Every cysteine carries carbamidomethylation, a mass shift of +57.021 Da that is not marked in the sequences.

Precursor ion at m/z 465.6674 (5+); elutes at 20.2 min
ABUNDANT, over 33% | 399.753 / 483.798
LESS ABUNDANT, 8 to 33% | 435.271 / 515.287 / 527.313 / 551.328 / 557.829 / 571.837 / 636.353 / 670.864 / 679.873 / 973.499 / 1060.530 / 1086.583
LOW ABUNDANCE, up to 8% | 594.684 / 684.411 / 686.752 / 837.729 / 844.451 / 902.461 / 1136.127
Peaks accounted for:
m/z 399.753: y7^2
m/z 483.798: y9^2
m/z 679.873: b13^2
m/z 636.353: b12^2
m/z 435.271: y8^2
m/z 515.287: b10^2
m/z 527.313: y10^2
m/z 670.864: b13-18^2
m/z 571.837: b11^2
m/z 551.328: y15^3
m/z 684.411: y6-17
Ranking:
#1 GKISASESRLIESPAPGIISRR: fairly confident
PTMs: none
Molecular formula: C99H174N32O32
Matched intensity: 80%
Bond coverage: 7 of 21
Taxon: Arabidopsis thaliana
Precursor neutral mass: 2323.301 Da

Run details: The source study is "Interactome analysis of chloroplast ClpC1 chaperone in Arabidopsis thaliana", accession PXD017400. Origin (species): Arabidopsis thaliana. Experimental condition: material: rosette leaf, StrepTactin affinity eluate. Enzymatic digestion was performed using trypsin. Run on Q Exactive.